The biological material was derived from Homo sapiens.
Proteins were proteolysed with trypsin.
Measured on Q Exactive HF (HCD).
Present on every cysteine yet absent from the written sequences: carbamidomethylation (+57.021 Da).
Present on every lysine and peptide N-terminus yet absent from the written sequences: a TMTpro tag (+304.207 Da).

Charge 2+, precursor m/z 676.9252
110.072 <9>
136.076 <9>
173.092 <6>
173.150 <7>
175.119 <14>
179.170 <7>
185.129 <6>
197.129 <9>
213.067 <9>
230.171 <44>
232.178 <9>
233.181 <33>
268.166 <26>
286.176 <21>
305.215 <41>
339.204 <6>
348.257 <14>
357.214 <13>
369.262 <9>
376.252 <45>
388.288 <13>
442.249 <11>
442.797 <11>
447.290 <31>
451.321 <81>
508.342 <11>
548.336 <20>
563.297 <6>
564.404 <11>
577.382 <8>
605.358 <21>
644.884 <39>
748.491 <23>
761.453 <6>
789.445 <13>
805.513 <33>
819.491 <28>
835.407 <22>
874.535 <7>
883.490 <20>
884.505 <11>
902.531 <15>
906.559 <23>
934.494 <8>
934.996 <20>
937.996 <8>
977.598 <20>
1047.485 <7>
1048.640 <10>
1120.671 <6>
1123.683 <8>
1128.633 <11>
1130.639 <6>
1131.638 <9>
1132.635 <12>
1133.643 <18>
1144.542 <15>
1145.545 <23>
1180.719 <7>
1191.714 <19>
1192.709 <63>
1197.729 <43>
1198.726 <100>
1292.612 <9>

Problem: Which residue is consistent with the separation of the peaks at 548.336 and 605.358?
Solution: Delta = 57.022; match: glycine (G) (residue mass 57.021).

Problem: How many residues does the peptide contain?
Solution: Residue count: 8.

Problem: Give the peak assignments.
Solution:
y1 +K	451.321
y2 +I	564.404
y4 +PS	748.491
y5 +G	805.513
y6 +T	906.559
y7 +A	977.598
b1 +A	376.252
b2 +A	447.290
b3 +T	548.336
b4 +G	605.358
b6 +PS	789.445
b7 +I	902.531
a1	348.257
a6	761.453
a7	874.535
cleaved tag	305.215

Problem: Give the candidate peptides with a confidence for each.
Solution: AATGPSIK
Match confidence: 99%

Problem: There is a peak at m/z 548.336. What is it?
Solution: The ion b3 gives the peak at m/z 548.336; it corresponds to the first 3 residues (AAT), charge 1+.